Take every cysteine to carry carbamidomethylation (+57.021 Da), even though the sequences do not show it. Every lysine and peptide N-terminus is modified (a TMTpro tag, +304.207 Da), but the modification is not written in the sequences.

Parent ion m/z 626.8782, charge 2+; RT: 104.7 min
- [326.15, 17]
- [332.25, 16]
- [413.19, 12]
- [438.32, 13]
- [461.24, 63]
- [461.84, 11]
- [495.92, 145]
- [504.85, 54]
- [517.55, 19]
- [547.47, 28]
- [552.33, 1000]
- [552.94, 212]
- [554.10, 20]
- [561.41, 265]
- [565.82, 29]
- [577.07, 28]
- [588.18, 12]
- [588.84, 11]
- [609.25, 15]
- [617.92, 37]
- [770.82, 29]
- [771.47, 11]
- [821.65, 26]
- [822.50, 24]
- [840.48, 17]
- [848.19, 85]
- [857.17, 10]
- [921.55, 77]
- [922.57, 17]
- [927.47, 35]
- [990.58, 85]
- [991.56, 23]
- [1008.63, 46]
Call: LEQFVSIL
Match confidence: very likely, 85%
Alternative assignments: another sequence or form (long shot, 15%)
Modifications: only the fixed ones
Formula: C53[13C]7H98N10[15N]2O16
Bond coverage: 4 of 7
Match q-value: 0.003
Source protein: Purine nucleoside phosphorylase (PNP, P00491)
Residues: 271-278
Species: Homo sapiens
Measured neutral mass: 1251.742 Da
Assigned peaks: {"332.25": "y3", "547.47": "b2", "617.92": "p-H2O^2", "822.50": "b4", "921.55": "b5", "922.57": "b5 13C", "990.58": "b6-H2O", "1008.63": "b6"}

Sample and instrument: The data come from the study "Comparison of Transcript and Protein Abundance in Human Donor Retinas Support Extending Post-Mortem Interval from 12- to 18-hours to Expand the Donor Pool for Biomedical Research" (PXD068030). Organism: Homo sapiens. Experimental condition: material: retina (macular punch inferior to fovea); mixed in multiplex: post-mortem interval 12 h and 18 h, 7 donors; fraction: high pH fraction 29% acetonitrile. Protein cleavage by trypsin. The fragmentation method was CID, and the measurements were made on Orbitrap Eclipse. The fragment scans are low resolution (about ±0.5 m/z).